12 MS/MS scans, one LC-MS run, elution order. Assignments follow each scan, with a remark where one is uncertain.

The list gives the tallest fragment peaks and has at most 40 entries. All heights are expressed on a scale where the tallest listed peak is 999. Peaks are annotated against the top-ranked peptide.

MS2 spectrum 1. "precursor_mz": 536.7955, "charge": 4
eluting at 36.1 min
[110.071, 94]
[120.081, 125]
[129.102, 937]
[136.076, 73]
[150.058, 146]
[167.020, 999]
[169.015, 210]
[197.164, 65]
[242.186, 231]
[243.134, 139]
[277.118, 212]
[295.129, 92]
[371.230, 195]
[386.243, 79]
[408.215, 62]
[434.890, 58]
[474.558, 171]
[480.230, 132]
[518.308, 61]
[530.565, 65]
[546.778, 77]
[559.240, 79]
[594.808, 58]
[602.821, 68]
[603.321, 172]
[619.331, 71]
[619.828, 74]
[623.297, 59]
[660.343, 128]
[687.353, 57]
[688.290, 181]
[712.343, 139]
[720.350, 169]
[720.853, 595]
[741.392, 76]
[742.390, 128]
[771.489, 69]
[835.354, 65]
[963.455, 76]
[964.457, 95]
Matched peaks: y1 +M = 150.058, y7 = 771.489, y7^2 = 386.243, b2 +KL = 242.186, b11^2 = 623.297, b12^2 +K = 687.353
Top hit: KLDSEDKDKEGKPLLKAVM [0.60] or other [0.40]

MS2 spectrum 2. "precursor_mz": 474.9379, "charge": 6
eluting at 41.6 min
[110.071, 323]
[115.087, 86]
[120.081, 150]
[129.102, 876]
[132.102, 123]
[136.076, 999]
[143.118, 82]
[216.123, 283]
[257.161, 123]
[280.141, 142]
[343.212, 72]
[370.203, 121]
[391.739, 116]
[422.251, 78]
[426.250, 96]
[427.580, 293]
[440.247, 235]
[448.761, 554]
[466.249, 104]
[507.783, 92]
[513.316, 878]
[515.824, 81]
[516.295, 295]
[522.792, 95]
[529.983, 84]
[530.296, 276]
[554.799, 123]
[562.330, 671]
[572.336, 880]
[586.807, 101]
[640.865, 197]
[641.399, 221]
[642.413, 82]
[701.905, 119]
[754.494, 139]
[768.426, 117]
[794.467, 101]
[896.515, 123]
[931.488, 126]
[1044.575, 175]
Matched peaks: y4 = 513.316, y4^2 = 257.161, y6 +LK = 754.494, y8^2 +LY = 515.824, y11^2 +KED = 701.905, y13^2 +GK = 794.467, y13^3 = 529.983, y14^3 +P = 562.330, b6^2 = 343.212, b7^2 +P = 391.739, b8 +N = 896.515, b8^2 = 448.761, b9^2 +Y = 530.296, b8-17^2 = 440.247, imm Y = 136.076
Top hit: KVRIMGPNYTPGKKEDLYLKPIQR [0.90]
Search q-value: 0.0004

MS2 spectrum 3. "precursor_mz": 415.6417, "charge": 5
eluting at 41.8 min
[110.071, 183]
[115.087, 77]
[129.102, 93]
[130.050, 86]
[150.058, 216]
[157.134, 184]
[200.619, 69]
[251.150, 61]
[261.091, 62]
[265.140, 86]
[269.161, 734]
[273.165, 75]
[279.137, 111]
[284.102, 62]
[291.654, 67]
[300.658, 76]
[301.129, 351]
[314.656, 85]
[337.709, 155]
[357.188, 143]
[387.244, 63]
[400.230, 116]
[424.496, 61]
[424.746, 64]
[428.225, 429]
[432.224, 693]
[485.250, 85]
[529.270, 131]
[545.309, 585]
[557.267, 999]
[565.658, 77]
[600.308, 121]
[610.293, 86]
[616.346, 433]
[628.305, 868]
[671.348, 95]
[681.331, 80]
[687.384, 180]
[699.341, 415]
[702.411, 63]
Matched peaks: y1 +M = 150.058, b6 = 702.411, y2-18 = 261.091
Top hit: RKNGFVVLKGRPCKIVEM [0.60] or other [0.40]
Looks chimeric with: AREAEAAIYHL (3+), giving y2 = 269.161, b3 = 357.188, b4 = 428.225, y3 = 432.224, y4 = 545.309, b5 = 557.267, y5 = 616.346, b6 = 628.305, y6 = 687.384, b7 = 699.341

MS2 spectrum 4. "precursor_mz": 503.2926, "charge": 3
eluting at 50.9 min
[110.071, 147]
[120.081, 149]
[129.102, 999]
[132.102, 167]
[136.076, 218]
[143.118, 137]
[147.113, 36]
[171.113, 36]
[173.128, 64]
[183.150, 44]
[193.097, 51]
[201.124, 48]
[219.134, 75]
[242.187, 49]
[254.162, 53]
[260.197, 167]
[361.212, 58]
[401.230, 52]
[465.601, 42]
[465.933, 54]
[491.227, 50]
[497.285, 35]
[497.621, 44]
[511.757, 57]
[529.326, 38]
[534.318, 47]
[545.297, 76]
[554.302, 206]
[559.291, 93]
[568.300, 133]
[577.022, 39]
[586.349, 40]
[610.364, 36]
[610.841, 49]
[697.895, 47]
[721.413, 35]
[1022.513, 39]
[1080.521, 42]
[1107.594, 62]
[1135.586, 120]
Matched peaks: y1 +L = 132.102, y2 +K = 260.197, b2 +RP = 254.162, b3 +F = 401.230, b4 +K = 529.326, b5 +G = 586.349, b9 = 1022.513, b9^2 = 511.757, b10 +L = 1135.586, b10^2 = 568.300, y2-18 = 242.187, b10-18^2 = 559.291, a10 = 1107.594, parent-18^3 = 497.285, parent-17^3 = 497.621, imm F = 120.081, imm Y = 136.076
Top hit: RPFKGYEGSLIKL [0.99]
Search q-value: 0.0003

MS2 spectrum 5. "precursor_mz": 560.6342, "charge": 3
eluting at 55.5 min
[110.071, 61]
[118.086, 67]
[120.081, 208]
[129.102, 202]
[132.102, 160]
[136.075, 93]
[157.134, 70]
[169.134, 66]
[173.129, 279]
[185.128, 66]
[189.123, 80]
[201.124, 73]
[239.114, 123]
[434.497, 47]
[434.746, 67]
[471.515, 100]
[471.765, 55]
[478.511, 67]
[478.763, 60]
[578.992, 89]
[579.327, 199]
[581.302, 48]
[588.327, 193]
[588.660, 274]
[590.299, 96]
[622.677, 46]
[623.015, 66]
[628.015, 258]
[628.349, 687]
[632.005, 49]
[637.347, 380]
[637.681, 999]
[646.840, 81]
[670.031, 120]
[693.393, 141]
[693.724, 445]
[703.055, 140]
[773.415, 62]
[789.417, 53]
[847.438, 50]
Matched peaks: y1 +V = 118.086, y2 +A = 189.123, y14^2 = 628.349, b2 +TH = 239.114, b12^2 = 590.299, b13^2 +L = 646.840, imm H = 110.071
Top hit: THWAEGGKGALALAQAV [0.90]
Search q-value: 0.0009

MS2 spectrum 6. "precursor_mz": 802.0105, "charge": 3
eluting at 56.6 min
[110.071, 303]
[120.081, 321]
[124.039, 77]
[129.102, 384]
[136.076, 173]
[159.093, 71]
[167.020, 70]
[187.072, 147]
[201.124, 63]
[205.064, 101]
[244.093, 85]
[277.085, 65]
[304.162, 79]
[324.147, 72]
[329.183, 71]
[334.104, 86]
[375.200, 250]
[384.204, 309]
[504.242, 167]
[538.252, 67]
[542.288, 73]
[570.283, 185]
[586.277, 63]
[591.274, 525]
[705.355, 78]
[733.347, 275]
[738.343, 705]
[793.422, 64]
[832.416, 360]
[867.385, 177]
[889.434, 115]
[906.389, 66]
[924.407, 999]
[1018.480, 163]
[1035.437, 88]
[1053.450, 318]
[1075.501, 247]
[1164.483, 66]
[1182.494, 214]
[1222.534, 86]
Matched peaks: y2 +RE = 304.162, y3 +A = 375.200, y4 +E = 504.242, y5 +S = 591.274, y6 +F = 738.343, y7 +E = 867.385, y8 +G = 924.407, y9 +E = 1053.450, y10 +E = 1182.494, b3 +FVH = 384.204, b4 +W = 570.283, b5 +Y = 733.347, b6 +V = 832.416, b7 +G = 889.434, b8 +E = 1018.480, b9 +G = 1075.501, b9^2 = 538.252, b10 +M[Oxidation] = 1222.534, y8-18 = 906.389, y9-18 = 1035.437, y10-18 = 1164.483, a4 = 542.288, a5 = 705.355, GE internal = 187.072, GM[Oxidation] internal = 205.064, GEG internal = 244.093, M[Oxidation]E internal = 277.085, HW internal = 324.147, EGM[Oxidation] internal = 334.104, VHWY internal = 586.277, imm H = 110.071, imm F = 120.081, imm Y = 136.076, imm W = 159.093
Top hit: FVHWYVGEGM[Oxidation]EEGEFSEARE [0.99]
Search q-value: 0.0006

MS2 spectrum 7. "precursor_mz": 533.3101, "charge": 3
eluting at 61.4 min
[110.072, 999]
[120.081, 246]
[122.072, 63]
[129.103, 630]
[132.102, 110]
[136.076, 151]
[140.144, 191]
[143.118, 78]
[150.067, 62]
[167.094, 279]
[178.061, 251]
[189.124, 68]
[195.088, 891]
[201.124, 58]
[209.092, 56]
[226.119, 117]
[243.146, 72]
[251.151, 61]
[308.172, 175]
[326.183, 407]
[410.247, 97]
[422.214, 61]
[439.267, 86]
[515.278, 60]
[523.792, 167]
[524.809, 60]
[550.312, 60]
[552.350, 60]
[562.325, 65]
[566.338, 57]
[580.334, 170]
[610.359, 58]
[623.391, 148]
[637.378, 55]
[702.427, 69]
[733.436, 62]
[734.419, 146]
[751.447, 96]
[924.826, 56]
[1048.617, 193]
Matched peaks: y1 +L = 132.102, y2 +G = 189.124, y3 +H = 326.183, y4 +I = 439.267, y5 +L = 552.350, y6 +A = 623.391, y7 +Q = 751.447, y10 +PSI = 1048.617, y10^2 = 524.809, y13^2 +LNK = 702.427, b2 +GH = 195.088, b3 +L = 308.172, b4 +N = 422.214, b5 +K = 550.312, b10^2 = 523.792, b11^2 +L = 580.334, y7-17 = 734.419, b10-17^2 = 515.278, a2 = 167.094, SI internal = 201.124, NK internal = 243.146, HL internal = 251.151, PSIQAL internal = 610.359, imm H = 110.072
Top hit: GHLNKPSIQALIHGL [0.99]
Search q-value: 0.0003

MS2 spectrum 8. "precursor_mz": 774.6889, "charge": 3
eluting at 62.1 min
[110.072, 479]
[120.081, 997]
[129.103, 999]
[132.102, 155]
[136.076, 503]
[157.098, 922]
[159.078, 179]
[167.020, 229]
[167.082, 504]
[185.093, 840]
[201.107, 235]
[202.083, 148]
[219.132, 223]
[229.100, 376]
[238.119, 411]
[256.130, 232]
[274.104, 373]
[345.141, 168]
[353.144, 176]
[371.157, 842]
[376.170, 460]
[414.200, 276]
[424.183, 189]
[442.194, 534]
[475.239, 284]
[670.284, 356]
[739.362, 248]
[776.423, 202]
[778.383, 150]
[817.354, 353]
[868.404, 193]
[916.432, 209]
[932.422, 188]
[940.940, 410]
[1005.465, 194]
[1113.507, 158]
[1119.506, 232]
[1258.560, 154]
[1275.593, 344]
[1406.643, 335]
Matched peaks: y1 +L = 132.102, y2 +S = 219.132, y6 = 739.362, y7 +E = 868.404, y8 +H = 1005.465, y9 +N = 1119.506, y11 +GV = 1275.593, y12 +M = 1406.643, y16^2 = 940.940, b2 +PS = 185.093, b3 +A = 256.130, b4 +D = 371.157, b5 +A = 442.194, b7 +PM = 670.284, b8 +F = 817.354, b9 +V = 916.432, y11-17 = 1258.560, y16-17^2 = 932.422, b2-18 = 167.082, b3-18 = 238.119, b4-18 = 353.144, b5-18 = 424.183, a2 = 157.098, a5 = 414.200, SA internal = 159.078, PM-28 internal = 201.107, NS internal = 202.083, PM internal = 229.100, SAD internal = 274.104, SADA internal = 345.141, PMF internal = 376.170, PMFV internal = 475.239, imm H = 110.072, imm F = 120.081, imm Y = 136.076
Top hit: PSADAPMFVMGVNHEKYDNSL [0.99]
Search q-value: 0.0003

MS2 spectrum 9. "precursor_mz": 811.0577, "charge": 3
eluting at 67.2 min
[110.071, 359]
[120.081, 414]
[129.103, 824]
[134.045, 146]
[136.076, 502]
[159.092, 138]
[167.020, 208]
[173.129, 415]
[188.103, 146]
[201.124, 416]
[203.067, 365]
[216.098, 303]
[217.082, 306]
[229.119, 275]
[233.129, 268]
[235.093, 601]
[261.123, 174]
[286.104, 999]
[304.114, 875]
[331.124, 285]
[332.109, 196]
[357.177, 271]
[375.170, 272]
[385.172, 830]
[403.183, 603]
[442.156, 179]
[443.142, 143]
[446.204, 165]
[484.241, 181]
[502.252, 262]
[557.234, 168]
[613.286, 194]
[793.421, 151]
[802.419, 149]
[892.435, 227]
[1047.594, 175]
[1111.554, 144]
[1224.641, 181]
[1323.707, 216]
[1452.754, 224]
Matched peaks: y1 +D = 134.045, y2 +T = 235.093, b2 +SD = 203.067, b3 +T = 304.114, b4 +V = 403.183, b5 +V = 502.252, y2-18 = 217.082, y3-18 = 331.124, y3-17 = 332.109, y16-17^2 = 892.435, b3-18 = 286.104, b4-18 = 385.172, b5-18 = 484.241, b6-18 = 613.286, TV-28 internal = 173.129, NT-28 internal = 188.103, TV internal = 201.124, NT internal = 216.098, VE internal = 229.119, PY-28 internal = 233.129, PY internal = 261.123, PYN internal = 375.170, PYNA internal = 446.204, imm H = 110.071, imm Y = 136.076
Top hit: SDTVVEPYNATLSVHQLVENTD [0.90]
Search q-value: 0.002

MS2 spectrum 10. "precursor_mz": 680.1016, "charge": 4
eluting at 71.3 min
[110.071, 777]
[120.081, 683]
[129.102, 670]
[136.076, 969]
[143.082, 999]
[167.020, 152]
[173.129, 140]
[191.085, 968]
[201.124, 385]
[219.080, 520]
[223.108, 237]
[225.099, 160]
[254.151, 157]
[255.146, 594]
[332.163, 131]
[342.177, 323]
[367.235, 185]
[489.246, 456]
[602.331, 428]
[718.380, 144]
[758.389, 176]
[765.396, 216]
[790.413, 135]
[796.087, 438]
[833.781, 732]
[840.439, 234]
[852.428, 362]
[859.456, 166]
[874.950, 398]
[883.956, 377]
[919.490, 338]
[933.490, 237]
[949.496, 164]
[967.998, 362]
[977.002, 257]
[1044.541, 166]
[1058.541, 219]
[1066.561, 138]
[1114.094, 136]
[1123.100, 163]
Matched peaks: y2 +HV = 255.146, y3 +S = 342.177, y4 +F = 489.246, y5 +L = 602.331, y6 +Y = 765.396, y7 +S = 852.428, y20^3 = 758.389, y21^3 +L = 796.087, y22^3 +I = 833.781, b2 +SM = 219.080, b3 +I = 332.163, b15^2 = 840.439, b16^2 +S = 883.956, b17^2 +V = 933.490, b18^2 +S = 977.002, b19^2 +Y = 1058.541, b16-18^2 = 874.950, b18-18^2 = 967.998, a2 = 191.085, SH internal = 225.099, imm H = 110.071, imm F = 120.081, imm Y = 136.076
Top hit: SMILAEAIRRTHNGESVSYLFSHV [0.90]
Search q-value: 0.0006

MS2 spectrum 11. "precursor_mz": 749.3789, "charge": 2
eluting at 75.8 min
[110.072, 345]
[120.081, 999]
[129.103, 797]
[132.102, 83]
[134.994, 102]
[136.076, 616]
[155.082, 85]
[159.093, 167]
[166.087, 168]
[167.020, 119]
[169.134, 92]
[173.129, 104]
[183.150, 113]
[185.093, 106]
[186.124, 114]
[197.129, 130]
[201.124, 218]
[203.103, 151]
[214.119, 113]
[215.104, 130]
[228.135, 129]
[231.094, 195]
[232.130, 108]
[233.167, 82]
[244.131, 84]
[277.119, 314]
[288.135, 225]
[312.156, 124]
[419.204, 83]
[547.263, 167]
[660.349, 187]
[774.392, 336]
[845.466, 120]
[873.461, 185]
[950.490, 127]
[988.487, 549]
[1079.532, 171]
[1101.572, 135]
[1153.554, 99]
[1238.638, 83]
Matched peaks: y2 +NV = 232.130, y8 = 950.490, y9 +E = 1079.532, b10 = 1153.554, y2-18 = 214.119, y2-17 = 215.104, b3-18 = 288.135, EFRN internal = 547.263, imm F = 120.081
Top hit: GTFIEFRNGMLNV [0.90]
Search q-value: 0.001

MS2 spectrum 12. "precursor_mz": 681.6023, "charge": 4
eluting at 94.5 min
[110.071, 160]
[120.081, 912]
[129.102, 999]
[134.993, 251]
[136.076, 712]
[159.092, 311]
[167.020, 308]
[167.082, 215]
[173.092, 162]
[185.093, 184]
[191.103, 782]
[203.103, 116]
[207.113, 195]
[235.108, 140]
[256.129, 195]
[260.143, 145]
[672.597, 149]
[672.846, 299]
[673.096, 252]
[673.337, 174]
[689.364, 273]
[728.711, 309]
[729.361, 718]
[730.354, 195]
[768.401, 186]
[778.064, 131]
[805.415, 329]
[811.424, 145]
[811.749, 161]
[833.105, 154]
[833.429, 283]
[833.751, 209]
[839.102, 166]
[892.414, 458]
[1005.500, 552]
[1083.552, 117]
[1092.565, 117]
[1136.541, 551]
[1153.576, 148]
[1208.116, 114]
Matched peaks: y2 +TA = 191.103, b7 = 729.361, b8 +Y = 892.414, b9 +L = 1005.500, b10 +M = 1136.541, b12^2 +KI = 689.364, b19^2 = 1092.565, b19^3 = 728.711, b21^3 +FT = 811.424, y2-18 = 173.092, y20-18^2 = 1153.576, b19-18^2 = 1083.552, b21-17^2 = 1208.116, TT-18 internal = 185.093, TT internal = 203.103, SF-28 internal = 207.113, SF internal = 235.108, MK internal = 260.143, imm F = 120.081, imm Y = 136.076
Top hit: AGRDLTDYLMKILTERGYSFTTTA [0.90]
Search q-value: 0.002

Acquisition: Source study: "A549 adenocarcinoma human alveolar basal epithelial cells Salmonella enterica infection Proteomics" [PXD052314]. Organisms in this study: Escherichia coli and Homo sapiens. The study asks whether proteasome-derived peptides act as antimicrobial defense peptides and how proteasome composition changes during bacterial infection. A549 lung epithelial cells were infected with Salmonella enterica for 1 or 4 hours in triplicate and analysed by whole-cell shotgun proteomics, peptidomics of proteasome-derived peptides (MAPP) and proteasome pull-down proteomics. Experimental condition: strain: A549; material: cells. Measurement was carried out with no protease digestion. Instrument used: Orbitrap Exploris 480. Fragmentation used: HCD.